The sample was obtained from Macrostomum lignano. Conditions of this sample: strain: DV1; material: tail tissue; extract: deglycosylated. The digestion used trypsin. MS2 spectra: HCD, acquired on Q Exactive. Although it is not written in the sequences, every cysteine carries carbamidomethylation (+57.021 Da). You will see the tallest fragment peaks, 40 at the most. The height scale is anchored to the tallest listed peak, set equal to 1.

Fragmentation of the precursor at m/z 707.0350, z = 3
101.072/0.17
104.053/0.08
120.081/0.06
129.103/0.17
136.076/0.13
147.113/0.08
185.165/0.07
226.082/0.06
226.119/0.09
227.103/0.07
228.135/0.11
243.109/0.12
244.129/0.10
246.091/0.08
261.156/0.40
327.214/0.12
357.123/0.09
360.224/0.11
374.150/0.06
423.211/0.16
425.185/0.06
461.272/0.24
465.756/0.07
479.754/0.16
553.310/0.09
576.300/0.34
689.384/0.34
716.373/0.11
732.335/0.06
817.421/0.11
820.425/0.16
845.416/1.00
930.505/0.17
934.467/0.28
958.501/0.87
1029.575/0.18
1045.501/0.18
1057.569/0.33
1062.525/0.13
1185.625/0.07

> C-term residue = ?
Lysine (K)

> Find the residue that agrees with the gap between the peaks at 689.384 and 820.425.
It works out to 131.041, which fits methionine (M) (residue mass 131.040).

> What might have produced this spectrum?
IGRPEYELVQNMIDTVNK (almost certain, 99%)

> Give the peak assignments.
147.113 [y(1)] | 261.156 [y(2)] | 360.224 [y(3)] | 461.272 [y(4)] | 576.300 [y(5)] | 689.384 [y(6)] | 820.425 [y(7)] | 934.467 [y(8)] | 1062.525 [y(9)] | 327.214 [b(3)] | 553.310 [b(5)] | 716.373 [b(6)] | 845.416 [b(7)] | 423.211 [b(7)^2+] | 958.501 [b(8)] | 479.754 [b(8)^2+] | 1057.569 [b(9)] | 1185.625 [b(10)] | 129.103 [y(1)-H2O] | 244.129 [y(2)-NH3] | 1045.501 [y(9)-NH3] | 817.421 [a(7)] | 930.505 [a(8)] | 1029.575 [a(9)] | 227.103 [int PE] | 228.135 [int VQ] | 243.109 [int QN] | 246.091 [int NM] | 374.150 [int QNM] | 101.072 [Q immonium] | 104.053 [M immonium] | 136.076 [Y immonium]